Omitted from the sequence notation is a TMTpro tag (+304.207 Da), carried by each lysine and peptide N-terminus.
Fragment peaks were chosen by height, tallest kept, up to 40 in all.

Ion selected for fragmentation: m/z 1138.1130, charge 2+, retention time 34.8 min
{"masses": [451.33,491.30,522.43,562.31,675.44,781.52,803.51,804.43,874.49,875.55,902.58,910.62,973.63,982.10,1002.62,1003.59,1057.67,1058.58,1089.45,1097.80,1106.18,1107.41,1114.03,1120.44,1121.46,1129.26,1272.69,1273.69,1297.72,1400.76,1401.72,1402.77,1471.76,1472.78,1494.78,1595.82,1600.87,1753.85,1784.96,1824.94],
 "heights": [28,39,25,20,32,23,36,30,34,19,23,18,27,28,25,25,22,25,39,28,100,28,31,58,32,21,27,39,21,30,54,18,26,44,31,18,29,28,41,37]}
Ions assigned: 451.33 y1, 522.43 y2, 781.52 y5, 910.62 y6, 1057.67 y7, 1273.69 y9, 1401.72 y11, 1472.78 y12, 1600.87 y13, 1784.96 y15, 491.30 b2, 562.31 b3, 675.44 b4, 803.51 b5, 874.49 b6, 1002.62 b8, 1494.78 b12, 1595.82 b13, 1753.85 b15, 1824.94 b16, 1129.26 parent-H2O++, 875.55 b6 iso1, 1402.77 y11 iso1
Candidates, best first:
1) ADALQAGASQ[Deamidated]FETSAAK: strong
2) ADALQ[Deamidated]AGASQFETSAAK: very weak
Modified residues: deamidation on Q10; Elemental formula: C86[13C]14H161N21[15N]4O34; Share of listed intensity explained: 54%; Bonds covered: 12 of 16; Neutral mass: 2274.211 Da; Order not fixed by the main ion series: A1-D2, G7-A8, S9-Q10, S14-A15

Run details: The sample was prepared from Homo sapiens. Experimental condition: strain: HEK293T; material: cultured cells; extract: AHA-labelled newly synthesized proteins, streptavidin enrichment. The digesting enzyme was trypsin. MS instrument: Orbitrap Fusion Lumos | fragmentation: CID. Expect fragment mass errors of up to 0.5 m/z.